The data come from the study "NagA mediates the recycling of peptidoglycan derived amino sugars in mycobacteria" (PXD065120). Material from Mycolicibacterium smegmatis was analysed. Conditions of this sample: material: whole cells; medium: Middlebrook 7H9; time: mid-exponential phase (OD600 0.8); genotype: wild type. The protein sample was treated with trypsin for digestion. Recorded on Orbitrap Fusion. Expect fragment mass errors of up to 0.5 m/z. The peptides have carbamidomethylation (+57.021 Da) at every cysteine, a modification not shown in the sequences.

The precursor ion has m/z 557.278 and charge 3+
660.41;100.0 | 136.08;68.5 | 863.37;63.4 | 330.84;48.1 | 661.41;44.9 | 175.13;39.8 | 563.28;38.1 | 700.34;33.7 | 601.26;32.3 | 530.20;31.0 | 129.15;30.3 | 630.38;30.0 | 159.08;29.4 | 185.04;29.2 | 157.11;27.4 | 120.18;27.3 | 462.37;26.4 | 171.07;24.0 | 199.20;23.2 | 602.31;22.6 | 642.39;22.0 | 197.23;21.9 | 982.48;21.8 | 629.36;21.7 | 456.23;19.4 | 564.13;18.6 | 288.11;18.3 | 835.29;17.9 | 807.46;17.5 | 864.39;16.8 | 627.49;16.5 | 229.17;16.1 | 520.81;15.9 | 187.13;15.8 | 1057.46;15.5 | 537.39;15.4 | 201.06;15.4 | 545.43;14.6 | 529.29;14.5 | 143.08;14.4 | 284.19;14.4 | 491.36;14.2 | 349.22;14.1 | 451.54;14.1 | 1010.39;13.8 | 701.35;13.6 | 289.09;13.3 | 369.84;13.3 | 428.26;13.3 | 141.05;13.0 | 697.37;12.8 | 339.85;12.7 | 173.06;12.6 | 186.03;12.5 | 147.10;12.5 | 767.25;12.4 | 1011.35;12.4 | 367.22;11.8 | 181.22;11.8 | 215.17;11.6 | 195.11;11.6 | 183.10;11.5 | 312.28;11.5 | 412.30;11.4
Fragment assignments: 175.13 (y(1) +R) | 349.22 (y(3) +SS) | 462.37 (y(4) +L) | 563.28 (y(5) +T) | 660.41 (y(6) +P) | 330.84 (y(6)²⁺) | 807.46 (y(7) +F) | 201.06 (b(2) +AE) | 601.26 (b(5) +RED) | 700.34 (b(6) +V) | 863.37 (b(7) +Y) | 1010.39 (b(8) +F) | 157.11 (y(1)-H2O) | 642.39 (y(6)-H2O) | 183.10 (b(2)-H2O) | 173.06 (a(2)) | 120.18 (Imm-F) | 136.08 (Imm-Y) | 564.13 (y(5) 13C) | 701.35 (b(6) 13C) | 864.39 (b(7) 13C)
Best candidate: AEREDVYFPTLSSR
Certainty: 99%
PTMs: none | Theoretical neutral mass: 1668.8107 Da | Matched intensity: 46% | Cleavages seen: 9 of 13 | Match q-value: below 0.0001 | From protein: Ferredoxin-dependent glutamate synthase 1 (MSMEG_3225, A0QXA1) | Taxon: Mycolicibacterium smegmatis | Observed mass: 1668.812 Da